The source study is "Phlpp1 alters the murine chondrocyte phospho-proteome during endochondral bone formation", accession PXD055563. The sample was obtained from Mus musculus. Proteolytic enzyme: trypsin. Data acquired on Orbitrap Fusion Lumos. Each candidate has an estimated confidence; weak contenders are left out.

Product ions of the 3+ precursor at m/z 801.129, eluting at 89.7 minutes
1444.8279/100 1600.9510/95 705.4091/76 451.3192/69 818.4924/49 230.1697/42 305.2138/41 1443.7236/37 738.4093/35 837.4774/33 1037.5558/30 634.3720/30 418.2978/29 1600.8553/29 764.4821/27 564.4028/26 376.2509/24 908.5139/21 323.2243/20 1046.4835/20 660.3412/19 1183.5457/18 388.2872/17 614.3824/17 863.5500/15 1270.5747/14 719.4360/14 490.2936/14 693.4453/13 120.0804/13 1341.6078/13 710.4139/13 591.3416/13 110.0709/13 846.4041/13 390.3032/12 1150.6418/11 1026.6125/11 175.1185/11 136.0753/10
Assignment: (tmtpro)-KGQTPGGAQFVGLELYK(tmtpro), 0.35; alternatively K(tmtpro)GQTPGGAQFVGLELYK(tmtpro), 0.35
Fragment ions (top candidate):
1444.8279/100[n/a] 1600.9510/95[n/a] 705.4091/76[n/a] 451.3192/69[y(1)+] 818.4924/49[n/a] 230.1697/42[n/a] 305.2138/41[intact tag] 1443.7236/37[n/a] 738.4093/35[n/a] 837.4774/33[n/a] 1037.5558/30[n/a] 634.3720/30[n/a] 418.2978/29[n/a] 1600.8553/29[n/a] 764.4821/27[n/a] 564.4028/26[n/a] 376.2509/24[n/a] 908.5139/21[n/a] 323.2243/20[n/a] 1046.4835/20[n/a] 660.3412/19[n/a] 1183.5457/18[n/a] 388.2872/17[n/a] 614.3824/17[y(2)+] 863.5500/15[n/a] 1270.5747/14[n/a] 719.4360/14[b(4)+] 490.2936/14[n/a] 693.4453/13[n/a] 120.0804/13[imm F] 1341.6078/13[n/a] 710.4139/13[n/a] 591.3416/13[n/a] 110.0709/13[n/a] 846.4041/13[n/a] 390.3032/12[n/a] 1150.6418/11[n/a] 1026.6125/11[y(6)+] 175.1185/11[n/a] 136.0753/10[imm Y]